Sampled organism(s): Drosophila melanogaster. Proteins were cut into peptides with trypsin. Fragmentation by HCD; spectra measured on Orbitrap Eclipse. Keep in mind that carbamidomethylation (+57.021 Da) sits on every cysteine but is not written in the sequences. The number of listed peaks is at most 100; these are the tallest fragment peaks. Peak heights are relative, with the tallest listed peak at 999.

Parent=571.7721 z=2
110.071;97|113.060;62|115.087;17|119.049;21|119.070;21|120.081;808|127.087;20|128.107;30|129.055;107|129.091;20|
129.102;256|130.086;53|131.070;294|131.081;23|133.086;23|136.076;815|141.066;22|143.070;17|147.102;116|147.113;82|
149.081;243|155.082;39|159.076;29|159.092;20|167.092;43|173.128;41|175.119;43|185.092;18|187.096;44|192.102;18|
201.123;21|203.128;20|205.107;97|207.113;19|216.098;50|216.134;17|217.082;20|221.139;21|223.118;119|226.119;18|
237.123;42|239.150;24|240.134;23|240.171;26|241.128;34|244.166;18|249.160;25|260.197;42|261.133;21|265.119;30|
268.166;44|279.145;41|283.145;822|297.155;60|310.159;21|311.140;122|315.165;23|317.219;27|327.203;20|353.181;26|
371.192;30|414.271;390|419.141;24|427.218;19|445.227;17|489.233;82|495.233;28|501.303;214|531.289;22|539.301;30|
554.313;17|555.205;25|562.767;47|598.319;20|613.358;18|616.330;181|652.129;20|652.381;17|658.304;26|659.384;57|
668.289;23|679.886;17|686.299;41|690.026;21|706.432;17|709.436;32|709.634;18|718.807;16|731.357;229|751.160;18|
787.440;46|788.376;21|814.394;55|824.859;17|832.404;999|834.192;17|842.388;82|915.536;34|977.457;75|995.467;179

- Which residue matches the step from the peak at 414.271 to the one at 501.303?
  The gap amounts to 87.032; the matching residue is serine (S) at residue mass 87.032.

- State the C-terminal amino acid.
  It is lysine (K).

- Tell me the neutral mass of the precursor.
  1141.530 Da, calculated as (m/z − 1.00728) × 2.

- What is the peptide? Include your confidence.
  FYTDDSPGIK (prob. 0.99)

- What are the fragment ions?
  imm F (120.081) | internal-PG-CO (127.087) | y1-H2O+ (129.102) | y1-NH3+ (130.086) | imm Y (136.076) | y1+ (147.113) | internal-PG (155.082) | internal-SP (185.092) | internal-TD (217.082) | internal-YT-CO (237.123) | y2+ (260.197) | internal-YT (265.119) | internal-PGI (268.166) | a2+ (283.145) | b2+ (311.140) | y3+ (317.219) | y4+ (414.271) | internal-TDDS (419.141) | y9-H2O++ (489.233) | y5+ (501.303) | precursor-H2O++ (562.767) | y6-H2O+ (598.319) | y6+ (616.330) | y7+ (731.357) | y8-H2O+ (814.394) | y8+ (832.404) | y9-H2O+ (977.457) | y9+ (995.467)

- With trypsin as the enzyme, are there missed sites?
  There are none.

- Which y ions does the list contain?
  y1, y2, y3, y4, y5, y6, y7, y8 and y9.